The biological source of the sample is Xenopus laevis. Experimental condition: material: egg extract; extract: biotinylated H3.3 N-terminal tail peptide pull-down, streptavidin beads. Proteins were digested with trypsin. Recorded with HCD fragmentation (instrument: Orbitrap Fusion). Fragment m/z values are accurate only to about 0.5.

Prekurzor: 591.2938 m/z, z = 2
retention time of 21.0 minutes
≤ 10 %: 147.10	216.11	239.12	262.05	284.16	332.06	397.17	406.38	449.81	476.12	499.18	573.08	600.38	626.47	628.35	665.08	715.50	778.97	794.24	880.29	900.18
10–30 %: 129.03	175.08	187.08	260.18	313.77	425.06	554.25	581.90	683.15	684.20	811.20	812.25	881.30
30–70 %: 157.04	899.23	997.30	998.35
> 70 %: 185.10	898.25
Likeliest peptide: ALVSQEEYSR
ID confidence: 0.99
Alternatives: none in contention
Calculated monoisotopic mass: 1180.5724 Da | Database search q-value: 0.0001 | Residues the ladder does not order: A1-L2
Peak labels: a(2)+ 157.04 | y(1)+ 175.08 | b(2)+ 185.10 | y(2)+ 262.05 | b(3)+ 284.16 | y(6)-H2O++ 397.17 | y(3)+ 425.06 | y(7)++ 449.81 | b(5)+ 499.18 | y(4)+ 554.25 | b(6)+ 628.35 | y(5)-H2O+ 665.08 | y(5)+ 683.15 | y(5)+ isotope 684.20 | y(6)-NH3+ 794.24 | y(6)+ 811.20 | y(6)+ isotope 812.25 | y(7)-H2O+ 880.29 | y(7)-NH3+ 881.30 | y(7)+ 898.25 | y(7)+ isotope 899.23 | y(8)+ 997.30 | y(8)+ isotope 998.35